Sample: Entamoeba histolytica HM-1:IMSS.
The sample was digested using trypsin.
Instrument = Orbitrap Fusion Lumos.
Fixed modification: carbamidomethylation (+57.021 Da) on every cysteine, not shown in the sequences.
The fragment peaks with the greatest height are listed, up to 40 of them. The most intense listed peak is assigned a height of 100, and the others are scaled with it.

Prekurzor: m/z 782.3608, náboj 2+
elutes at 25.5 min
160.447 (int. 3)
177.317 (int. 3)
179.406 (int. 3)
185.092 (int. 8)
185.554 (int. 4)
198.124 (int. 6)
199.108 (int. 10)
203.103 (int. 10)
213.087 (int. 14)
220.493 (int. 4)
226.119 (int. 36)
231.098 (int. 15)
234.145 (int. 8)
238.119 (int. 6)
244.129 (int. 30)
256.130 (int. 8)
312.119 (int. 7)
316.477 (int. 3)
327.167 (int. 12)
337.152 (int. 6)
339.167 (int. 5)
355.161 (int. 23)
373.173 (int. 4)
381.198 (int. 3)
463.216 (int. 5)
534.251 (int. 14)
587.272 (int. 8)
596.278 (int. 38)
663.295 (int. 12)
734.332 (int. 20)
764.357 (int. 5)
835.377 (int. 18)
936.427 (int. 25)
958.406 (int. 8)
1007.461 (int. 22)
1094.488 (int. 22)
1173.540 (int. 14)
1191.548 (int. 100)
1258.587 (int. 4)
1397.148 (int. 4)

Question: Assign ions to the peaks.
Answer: 234.145 [y2 +SK]; 463.216 [y4 +ND]; 534.251 [y5 +A]; 663.295 [y6 +E]; 734.332 [y7 +A]; 835.377 [y8 +T]; 936.427 [y9 +T]; 1007.461 [y10 +A]; 1094.488 [y11 +S]; 1191.548 [y12 +P]; 596.278 [y12^2+]; 244.129 [b3 +AAT]; 373.173 [b4 +E]; 1173.540 [y12-H2O]; 587.272 [y12-H2O^2+]; 226.119 [b3-H2O]; 355.161 [b4-H2O]; 185.092 [int. PS]; 203.103 [int. TT]; 213.087 [int. TE-H2O]; 231.098 [int. TE]; 238.119 [int. PSA-H2O]; 256.130 [int. PSA]

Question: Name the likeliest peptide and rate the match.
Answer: AATEPSATTAEANDSK (confident, 99%)

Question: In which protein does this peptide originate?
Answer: small monomeric GTPase (EHI_137700, A0A8U0WNZ9), residues 174 to 189.

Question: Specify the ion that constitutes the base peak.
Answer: The signal at m/z 1191.548 corresponds to y12, namely the last 12 residues (PSATTAEANDSK), charge 1+.

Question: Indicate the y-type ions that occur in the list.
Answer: y2, y4, y5, y6, y7, y8, y9, y10, y11 and y12.